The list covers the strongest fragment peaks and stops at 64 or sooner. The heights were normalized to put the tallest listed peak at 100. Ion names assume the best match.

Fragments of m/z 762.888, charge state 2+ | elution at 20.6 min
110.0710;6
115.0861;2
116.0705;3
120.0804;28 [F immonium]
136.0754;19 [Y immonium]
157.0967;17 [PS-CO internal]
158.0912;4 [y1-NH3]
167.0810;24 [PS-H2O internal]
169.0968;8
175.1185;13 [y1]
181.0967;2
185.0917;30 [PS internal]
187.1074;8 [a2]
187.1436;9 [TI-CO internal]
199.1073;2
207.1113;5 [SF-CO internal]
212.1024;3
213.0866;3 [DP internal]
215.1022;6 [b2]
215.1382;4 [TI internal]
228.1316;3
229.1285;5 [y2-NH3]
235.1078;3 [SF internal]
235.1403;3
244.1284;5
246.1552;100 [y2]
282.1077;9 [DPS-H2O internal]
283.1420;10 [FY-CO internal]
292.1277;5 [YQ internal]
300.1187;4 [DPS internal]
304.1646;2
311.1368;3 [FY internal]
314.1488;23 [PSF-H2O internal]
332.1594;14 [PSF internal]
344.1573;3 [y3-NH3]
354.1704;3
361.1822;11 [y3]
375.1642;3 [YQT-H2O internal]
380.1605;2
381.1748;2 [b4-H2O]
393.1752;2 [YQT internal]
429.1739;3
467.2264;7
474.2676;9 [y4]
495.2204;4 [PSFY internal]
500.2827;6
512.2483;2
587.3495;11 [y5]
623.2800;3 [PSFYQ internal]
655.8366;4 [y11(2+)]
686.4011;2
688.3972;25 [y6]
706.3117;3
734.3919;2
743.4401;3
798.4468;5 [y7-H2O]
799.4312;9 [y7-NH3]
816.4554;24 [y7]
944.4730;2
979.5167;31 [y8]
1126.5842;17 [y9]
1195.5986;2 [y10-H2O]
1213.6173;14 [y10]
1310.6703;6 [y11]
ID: VDPSFYQTIIDAR (0.99)
Elemental formula: C69H105N17O22 | Theoretical neutral mass: 1523.7620 Da | Matched intensity: 88% | Precursor neutral mass: 1523.761 Da

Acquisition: Protease: trypsin. Run on Q Exactive, fragmented with HCD.